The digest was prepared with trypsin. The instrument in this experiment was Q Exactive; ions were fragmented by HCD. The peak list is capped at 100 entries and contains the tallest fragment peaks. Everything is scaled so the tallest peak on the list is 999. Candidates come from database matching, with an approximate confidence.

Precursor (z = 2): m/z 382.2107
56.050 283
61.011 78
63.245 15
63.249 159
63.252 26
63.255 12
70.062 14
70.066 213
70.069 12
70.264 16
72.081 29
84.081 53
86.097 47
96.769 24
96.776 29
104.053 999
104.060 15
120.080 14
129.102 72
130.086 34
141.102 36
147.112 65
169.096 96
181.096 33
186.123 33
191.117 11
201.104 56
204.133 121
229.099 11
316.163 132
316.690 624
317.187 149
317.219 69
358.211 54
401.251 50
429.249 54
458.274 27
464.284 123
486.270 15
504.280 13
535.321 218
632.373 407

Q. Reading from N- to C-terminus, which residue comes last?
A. The residue is lysine (K).

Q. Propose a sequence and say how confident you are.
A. MPAFLGK (0.99)

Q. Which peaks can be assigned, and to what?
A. [(147.112, "y1"), (204.133, "y2"), (317.219, "y3"), (464.284, "y4"), (535.321, "y5"), (632.373, "y6"), (316.690, "y6^2"), (229.099, "b2"), (129.102, "y1-18"), (130.086, "y1-17"), (186.123, "y2-18"), (201.104, "a2"), (141.102, "internal PA-28"), (169.096, "internal PA"), (316.163, "internal PAF"), (429.249, "internal PAFL"), (486.270, "internal PAFLG"), (70.066, "imm. P"), (84.081, "imm. K-17"), (86.097, "imm. L/I"), (104.053, "imm. M"), (120.080, "imm. F")]